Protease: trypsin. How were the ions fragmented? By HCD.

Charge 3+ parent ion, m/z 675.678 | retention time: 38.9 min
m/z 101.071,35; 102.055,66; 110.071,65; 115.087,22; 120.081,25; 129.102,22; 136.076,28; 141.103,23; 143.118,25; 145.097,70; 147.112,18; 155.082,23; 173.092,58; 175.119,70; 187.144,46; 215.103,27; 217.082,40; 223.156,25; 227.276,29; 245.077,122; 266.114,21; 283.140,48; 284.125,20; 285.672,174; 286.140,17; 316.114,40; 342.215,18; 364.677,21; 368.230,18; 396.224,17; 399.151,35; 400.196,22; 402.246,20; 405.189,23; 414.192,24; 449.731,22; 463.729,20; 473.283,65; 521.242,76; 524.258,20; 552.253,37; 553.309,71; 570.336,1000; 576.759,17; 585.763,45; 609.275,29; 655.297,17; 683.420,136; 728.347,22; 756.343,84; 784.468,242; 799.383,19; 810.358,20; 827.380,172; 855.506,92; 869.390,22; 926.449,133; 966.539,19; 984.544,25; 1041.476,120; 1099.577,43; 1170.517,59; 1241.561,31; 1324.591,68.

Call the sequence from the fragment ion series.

The precursor has m/z 675.678 and charge 3+, which gives a neutral mass of 2024.012 Da.

Beginning at water plus a proton (19.018), read the y ions from the C-terminus:
y1 175.119: +156.101 = R
y3 402.246: +227.127 = a gap, perhaps A + R, or L/I + N, or Q + V
y4 473.283: +71.037 = A
y5 570.336: +97.053 = P
y6 683.420: +113.084 = L/I
y7 784.468: +101.048 = T
y8 855.506: +71.038 = A
y9 984.544: +129.038 = E
y10 1099.577: +115.033 = D
What is left from the last y ion to MH+: 925.44 = a gap of unknown composition

b fragments, read from the N-terminus, starting with one proton (1.007):
b2 173.092: +172.085 = a gap, perhaps A + T
b? 552.253: +379.161 = a gap of unknown composition
b? 609.275: +57.022 = G
b? 756.343: +147.068 = F
b? 827.380: +71.037 = A
b? 926.449: +99.069 = V
b? 1041.476: +115.027 = D
b? 1170.517: +129.041 = E
b? 1241.561: +71.044 = A

Combined: [gap 172.085][gap 379.161]GFAVDEATLPA[gap 227.127]R. These steps give only the mass of each gap. Each L may be isoleucine.

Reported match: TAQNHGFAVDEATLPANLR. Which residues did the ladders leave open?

172.085: TA, 172.085 by calculation
379.161: QNH, 379.160 by calculation
227.127: NL, 227.127 by calculation
Its calculated mass is 2024.008 Da, and the precursor gives 2024.012.

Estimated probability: 99%
Fragment ions:
  175.119 y1
  402.246 y3
  473.283 y4
  570.336 y5
  285.672 y5²⁺
  683.420 y6
  342.215 y6²⁺
  784.468 y7
  855.506 y8
  984.544 y9
  1099.577 y10
  173.092 b2
  552.253 b5
  609.275 b6
  756.343 b7
  827.380 b8
  414.192 b8²⁺
  926.449 b9
  463.729 b9²⁺
  1041.476 b10
  521.242 b10²⁺
  1170.517 b11
  585.763 b11²⁺
  1241.561 b12
  728.347 b14²⁺
  553.309 y5-NH3
  966.539 y9-H2O
  155.082 b2-H2O
  283.140 b3-H2O
  284.125 b3-NH3
  810.358 b8-NH3
  405.189 b8-H2O²⁺
  576.759 b11-H2O²⁺
  1324.591 b13-H2O
  145.097 a2
  524.258 a5
  799.383 a8
  215.103 int(VD)
  217.082 int(DE-CO)
  245.077 int(DE)
  286.140 int(AVD)
  316.114 int(DEA)
  396.224 int(LPAN)
  101.071 imm(Q)
  102.055 imm(E)
  110.071 imm(H)
  120.081 imm(F)